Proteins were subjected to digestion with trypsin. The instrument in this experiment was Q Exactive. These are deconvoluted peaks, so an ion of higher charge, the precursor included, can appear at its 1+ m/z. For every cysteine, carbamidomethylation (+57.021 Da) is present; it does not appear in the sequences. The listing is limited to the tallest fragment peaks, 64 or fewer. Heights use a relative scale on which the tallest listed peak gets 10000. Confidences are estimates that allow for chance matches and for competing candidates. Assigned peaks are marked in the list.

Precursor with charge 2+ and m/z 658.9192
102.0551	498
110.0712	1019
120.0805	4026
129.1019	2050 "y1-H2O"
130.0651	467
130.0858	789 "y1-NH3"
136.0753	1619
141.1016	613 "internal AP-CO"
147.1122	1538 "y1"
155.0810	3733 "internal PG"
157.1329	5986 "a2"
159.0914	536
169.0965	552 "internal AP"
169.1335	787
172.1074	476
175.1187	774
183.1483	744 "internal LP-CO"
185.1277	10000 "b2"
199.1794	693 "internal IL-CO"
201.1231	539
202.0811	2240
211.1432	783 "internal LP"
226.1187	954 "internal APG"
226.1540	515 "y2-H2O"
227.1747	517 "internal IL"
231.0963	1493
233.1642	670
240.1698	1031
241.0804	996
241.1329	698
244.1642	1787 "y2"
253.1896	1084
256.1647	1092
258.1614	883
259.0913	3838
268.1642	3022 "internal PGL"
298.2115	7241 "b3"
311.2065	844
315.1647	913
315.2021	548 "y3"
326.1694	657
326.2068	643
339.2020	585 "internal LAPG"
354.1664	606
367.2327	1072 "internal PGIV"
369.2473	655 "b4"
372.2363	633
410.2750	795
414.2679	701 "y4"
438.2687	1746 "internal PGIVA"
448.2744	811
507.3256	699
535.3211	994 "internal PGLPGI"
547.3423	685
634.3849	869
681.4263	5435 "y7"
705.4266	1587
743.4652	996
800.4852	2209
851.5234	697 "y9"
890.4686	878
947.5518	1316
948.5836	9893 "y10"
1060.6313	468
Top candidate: AILAPGLPGIVAPK
Chance of being right: 0.99
Mods: none
Mass error: +0.8 ppm
Backbone bonds with an ion: 9 of 13
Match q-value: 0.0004
Stretches of unproven order: A1-I2, G6-L7, P8-I10